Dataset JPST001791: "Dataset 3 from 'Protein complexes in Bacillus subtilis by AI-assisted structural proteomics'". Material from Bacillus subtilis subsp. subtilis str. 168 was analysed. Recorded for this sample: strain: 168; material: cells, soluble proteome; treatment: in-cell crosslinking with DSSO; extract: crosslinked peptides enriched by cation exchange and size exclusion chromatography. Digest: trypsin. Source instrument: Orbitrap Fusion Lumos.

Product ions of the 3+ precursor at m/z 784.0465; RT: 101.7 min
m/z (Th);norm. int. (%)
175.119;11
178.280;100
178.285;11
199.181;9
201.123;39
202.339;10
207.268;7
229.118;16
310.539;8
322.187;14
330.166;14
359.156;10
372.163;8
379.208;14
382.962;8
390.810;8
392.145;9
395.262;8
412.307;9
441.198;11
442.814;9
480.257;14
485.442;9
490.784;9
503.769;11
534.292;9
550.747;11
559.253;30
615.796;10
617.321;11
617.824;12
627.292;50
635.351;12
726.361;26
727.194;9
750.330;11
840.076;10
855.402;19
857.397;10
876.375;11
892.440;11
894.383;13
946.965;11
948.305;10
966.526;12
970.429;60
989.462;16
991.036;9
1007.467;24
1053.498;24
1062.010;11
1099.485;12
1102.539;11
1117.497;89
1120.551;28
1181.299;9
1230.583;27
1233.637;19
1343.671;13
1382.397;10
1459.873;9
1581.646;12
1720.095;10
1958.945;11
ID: DITEQYGSLLIFDEVM[Oxidation]TGFR
Confidence: 0.99
PTMs: oxidation on M16 | Molecular formula: C105H160N24O35S | Calculated mass: 2349.1199 Da | Error: -0.9 ppm | Intensity explained: 60% | Measured neutral mass: 2349.118 Da
Labelled peaks: y1 = 175.119, a2 = 201.123, b2 = 229.118, y2 = 322.187, b3 = 330.166, internal TEQ = 359.156, y3 = 379.208, internal FDE = 392.145, b4-H2O = 441.198, y4 = 480.257, y9++ = 559.253, y10++ = 615.796, y5 = 627.292, y6 = 726.361, b6 = 750.330, y7 = 855.402, b8-H2O = 876.375, b8 = 894.383, y8 = 970.429, b9-H2O = 989.462, b9 = 1007.467, y9-CH4SO = 1053.498, y9-H2O = 1099.485, b10-H2O = 1102.539, y9 = 1117.497, b10 = 1120.551, y10 = 1230.583, b11 = 1233.637, y11 = 1343.671